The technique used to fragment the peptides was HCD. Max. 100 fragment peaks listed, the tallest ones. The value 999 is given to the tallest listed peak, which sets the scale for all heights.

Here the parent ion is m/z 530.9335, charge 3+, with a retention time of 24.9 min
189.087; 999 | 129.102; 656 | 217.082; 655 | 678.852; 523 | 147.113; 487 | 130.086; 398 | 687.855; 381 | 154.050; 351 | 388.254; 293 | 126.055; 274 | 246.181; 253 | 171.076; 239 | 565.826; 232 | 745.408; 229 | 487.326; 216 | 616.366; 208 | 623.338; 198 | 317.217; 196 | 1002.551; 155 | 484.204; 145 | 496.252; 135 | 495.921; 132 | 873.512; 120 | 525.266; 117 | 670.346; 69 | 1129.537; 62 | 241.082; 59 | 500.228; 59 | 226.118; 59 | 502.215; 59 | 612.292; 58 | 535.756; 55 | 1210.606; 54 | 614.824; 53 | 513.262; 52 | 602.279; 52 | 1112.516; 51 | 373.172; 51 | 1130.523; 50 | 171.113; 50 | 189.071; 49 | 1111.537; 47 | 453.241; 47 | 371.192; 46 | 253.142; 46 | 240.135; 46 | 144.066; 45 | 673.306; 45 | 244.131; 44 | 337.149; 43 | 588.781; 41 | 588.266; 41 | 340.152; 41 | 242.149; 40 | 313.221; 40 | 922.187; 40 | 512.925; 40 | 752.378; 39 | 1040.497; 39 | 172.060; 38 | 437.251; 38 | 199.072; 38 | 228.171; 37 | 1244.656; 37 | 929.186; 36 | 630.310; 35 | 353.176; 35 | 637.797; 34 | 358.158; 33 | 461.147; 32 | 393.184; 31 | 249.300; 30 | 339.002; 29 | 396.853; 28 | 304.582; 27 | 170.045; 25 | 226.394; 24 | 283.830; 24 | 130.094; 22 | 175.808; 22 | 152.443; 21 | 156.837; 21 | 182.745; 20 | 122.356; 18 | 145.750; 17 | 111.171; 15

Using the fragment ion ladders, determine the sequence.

Converting the precursor at m/z 530.9335 (3+) to neutral mass gives 1589.779 Da.

y ions: C-terminus first, starting mass water plus a proton (19.018):
y1 147.113: +128.095 = K
y2 246.181: +99.068 = V
y3 317.217: +71.036 = A
y4 388.254: +71.037 = A
y5 487.326: +99.072 = V
y6 616.366: +129.040 = E
y7 745.408: +129.042 = E
y8 873.512: +128.104 = K
y9 1002.551: +129.039 = E
Gap between the last y ion and the whole peptide (MH+): 588.23 = a stretch that the mass alone does not identify

b series, N-terminal end first, starting from the mass of a proton (1.007):
b2 217.082: +216.075 = perhaps D + T, or E + S (order unknown)
b4 461.147: +244.065 = perhaps D + E (order unknown)

From b 461.147, y 1002.551 and the neutral mass: 128.10 = K

So far the sequence reads [216.075][244.065]KEKEEVAAVK, with masses in place of the unread parts.

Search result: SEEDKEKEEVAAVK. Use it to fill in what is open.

SE accounts for the 216.075 gap (calc. 216.075).
ED accounts for the 244.065 gap (calc. 244.070).
Its calculated mass is 1589.778 Da, and the precursor gives 1589.779.

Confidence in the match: secure, 99%
Marked peaks:
* 129.10 = y1-H2O
* 130.09 = y1-NH3
* 147.11 = y1
* 171.11 = int VA
* 189.09 = a2
* 199.07 = b2-H2O
* 217.08 = b2
* 228.17 = y2-H2O
* 242.15 = int VAA
* 244.13 = int DK
* 246.18 = y2
* 317.22 = y3
* 340.15 = int EEV-H2O
* 358.16 = int EEV
* 371.19 = int EVAA
* 373.17 = int EDK
* 388.25 = y4
* 437.25 = y8^2
* 461.15 = b4
* 487.33 = y5
* 502.22 = int EEDK
* 525.27 = prec-NH3^3
* 565.83 = y10^2
* 602.28 = b10^2
* 614.82 = y11-NH3^2
* 616.37 = y6
* 623.34 = y11^2
* 637.80 = b11^2
* 673.31 = b12^2
* 678.85 = y12-H2O^2
* 687.86 = y12^2
* 745.41 = y7
* 752.38 = y13^2
* 873.51 = y8
* 1002.55 = y9